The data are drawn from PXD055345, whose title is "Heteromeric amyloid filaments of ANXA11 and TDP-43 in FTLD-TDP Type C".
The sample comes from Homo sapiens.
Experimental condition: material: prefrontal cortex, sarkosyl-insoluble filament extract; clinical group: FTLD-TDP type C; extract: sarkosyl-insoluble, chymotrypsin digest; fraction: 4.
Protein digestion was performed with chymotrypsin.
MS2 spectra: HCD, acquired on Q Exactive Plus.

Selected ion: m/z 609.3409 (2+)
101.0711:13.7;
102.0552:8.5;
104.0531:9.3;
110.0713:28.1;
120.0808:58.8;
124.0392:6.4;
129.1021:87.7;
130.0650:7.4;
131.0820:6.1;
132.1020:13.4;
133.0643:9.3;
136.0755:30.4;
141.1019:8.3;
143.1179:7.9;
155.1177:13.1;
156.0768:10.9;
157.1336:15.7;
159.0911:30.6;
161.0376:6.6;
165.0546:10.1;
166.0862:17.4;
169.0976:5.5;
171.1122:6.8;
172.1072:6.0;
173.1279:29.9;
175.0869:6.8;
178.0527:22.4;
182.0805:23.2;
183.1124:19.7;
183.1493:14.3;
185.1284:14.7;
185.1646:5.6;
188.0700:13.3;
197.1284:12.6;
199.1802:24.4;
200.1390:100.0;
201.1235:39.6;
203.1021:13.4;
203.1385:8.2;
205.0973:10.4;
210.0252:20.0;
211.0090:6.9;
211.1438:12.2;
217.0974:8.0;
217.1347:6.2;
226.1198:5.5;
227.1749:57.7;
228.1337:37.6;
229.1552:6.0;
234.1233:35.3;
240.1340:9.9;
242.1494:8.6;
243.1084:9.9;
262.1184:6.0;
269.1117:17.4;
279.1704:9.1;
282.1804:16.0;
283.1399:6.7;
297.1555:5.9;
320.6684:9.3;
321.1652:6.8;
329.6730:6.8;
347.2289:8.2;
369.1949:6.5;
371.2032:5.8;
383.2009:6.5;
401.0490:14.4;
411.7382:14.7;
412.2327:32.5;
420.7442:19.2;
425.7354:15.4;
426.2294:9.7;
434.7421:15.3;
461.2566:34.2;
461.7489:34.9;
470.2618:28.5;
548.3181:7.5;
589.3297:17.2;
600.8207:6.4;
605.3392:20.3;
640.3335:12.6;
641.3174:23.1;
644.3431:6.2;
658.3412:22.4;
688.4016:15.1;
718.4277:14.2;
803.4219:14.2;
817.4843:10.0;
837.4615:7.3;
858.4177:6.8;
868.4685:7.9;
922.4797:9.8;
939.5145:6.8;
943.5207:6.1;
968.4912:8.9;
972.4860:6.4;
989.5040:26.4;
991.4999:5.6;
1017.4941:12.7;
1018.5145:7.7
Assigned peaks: a1+ (101.0711), H immonium (110.0713), F immonium (120.0808), y1+ (166.0862), a2+ (172.1072), y2+ (279.1704), int. PIA (282.1804), b6-H2O++ (320.6684), b6++ (329.6730), b7-H2O++ (369.1949), b8-H2O++ (425.7354), b8-NH3++ (426.2294), b8++ (434.7421), b9-H2O++ (461.2566), b9-NH3++ (461.7489), b9++ (470.2618), b6-H2O+ (640.3335), b6-NH3+ (641.3174), b6+ (658.3412), b9-NH3+ (922.4797), b9+ (939.5145)
Likeliest peptide: QAAHLHPIAIF
Assignment confidence: strong, 90%
Modified residues: none
Chemical formula: C58H88N16O13
Calculated mass: 1216.6717 Da
Error: -3.6 ppm
Intensity explained: 24%
Cleavages seen: 4 of 10
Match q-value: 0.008
Protein match: Disks large homolog 4 (DLG4, P78352)
Species: Homo sapiens
Neutral mass: 1216.667 Da
Residues whose order the peaks leave open: Q1-H6, P7-I8